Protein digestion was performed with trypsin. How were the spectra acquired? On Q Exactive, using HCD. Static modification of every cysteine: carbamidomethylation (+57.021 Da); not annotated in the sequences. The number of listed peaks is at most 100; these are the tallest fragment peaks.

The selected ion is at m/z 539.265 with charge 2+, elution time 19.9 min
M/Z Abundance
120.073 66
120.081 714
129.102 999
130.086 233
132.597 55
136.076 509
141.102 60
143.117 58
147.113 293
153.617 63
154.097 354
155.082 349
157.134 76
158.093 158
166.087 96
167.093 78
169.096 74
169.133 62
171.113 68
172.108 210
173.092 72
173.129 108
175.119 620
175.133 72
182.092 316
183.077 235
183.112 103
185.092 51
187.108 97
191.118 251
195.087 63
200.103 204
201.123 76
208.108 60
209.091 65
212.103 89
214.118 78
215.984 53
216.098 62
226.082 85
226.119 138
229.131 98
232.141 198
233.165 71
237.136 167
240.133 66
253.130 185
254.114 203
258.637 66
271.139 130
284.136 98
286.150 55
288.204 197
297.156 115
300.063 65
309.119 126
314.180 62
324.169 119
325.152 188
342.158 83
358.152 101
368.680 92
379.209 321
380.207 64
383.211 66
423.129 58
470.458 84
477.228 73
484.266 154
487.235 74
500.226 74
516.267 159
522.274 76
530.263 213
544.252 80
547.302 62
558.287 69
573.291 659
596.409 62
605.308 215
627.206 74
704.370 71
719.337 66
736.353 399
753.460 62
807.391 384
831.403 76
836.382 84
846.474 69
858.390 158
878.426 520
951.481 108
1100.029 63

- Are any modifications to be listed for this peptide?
  No, none.

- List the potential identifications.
  * QAAAYGHFGR	very high

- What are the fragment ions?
  - immonium F, 120.081
- immonium Y, 136.076
- y1-NH3, 158.093
- internal-GH-CO, 167.093
- a2, 172.108
- y1, 175.119
- b2-H2O, 182.092
- b2-NH3, 183.077
- internal-GH, 195.087
- b2, 200.103
- internal-AAA, 214.118
- y2, 232.141
- b3-H2O, 253.130
- b3-NH3, 254.114
- b3, 271.139
- b4-H2O, 324.169
- b4-NH3, 325.152
- internal-GHF, 342.158
- internal-YGH, 358.152
- y6++, 368.680
- y3, 379.209
- b5-H2O, 487.235
- y4, 516.267
- prec-H2O++, 530.263
- b6-H2O, 544.252
- y5, 573.291
- y6, 736.353
- y7, 807.391
- y8, 878.426

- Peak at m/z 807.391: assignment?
  The peak at m/z 807.391 belongs to y7, i.e. the last 7 residues (AYGHFGR), charge 1+.